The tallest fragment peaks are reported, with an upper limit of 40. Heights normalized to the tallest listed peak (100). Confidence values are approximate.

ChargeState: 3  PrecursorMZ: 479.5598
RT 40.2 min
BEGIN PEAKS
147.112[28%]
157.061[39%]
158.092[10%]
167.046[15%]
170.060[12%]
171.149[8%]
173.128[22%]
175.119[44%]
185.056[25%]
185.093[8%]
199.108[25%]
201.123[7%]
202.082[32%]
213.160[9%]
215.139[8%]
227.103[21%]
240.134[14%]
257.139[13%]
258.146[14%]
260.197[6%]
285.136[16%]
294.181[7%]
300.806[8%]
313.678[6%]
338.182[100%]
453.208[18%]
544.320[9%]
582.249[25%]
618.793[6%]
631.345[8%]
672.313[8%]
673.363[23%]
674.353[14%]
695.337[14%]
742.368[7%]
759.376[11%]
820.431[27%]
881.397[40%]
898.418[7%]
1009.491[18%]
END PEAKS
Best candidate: SNPEKGEIEDYR
Confidence: firm, 99%
Modified residues: none
Calculated mass: 1435.6579 Da
Bonds covered: 8 of 11
Observed mass: 1435.658 Da
Explained peaks: {"158.092": "y1-NH3", "175.119": "y1", "185.056": "b2-NH3", "199.108": "PE-CO internal", "202.082": "b2", "227.103": "PE internal", "240.134": "EK-H2O internal", "258.146": "EK internal", "338.182": "y2", "453.208": "y3", "582.249": "y4", "695.337": "y5", "881.397": "y7", "1009.491": "y8"}

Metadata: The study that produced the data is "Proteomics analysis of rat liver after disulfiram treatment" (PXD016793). The material is from Rattus norvegicus. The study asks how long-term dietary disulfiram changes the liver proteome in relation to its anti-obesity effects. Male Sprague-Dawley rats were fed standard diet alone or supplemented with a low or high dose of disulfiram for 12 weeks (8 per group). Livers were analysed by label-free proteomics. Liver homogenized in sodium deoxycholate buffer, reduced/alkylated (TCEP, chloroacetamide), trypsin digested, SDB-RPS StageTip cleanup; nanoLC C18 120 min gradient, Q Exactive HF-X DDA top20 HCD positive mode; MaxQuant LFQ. Conditions of this sample: strain: Sprague-Dawley; material: liver; treatment: disulfiram; dose: 100 mg/kg body weight; medium: standard diet; time: 12 weeks. enzyme=trypsin. The method of fragmentation was HCD.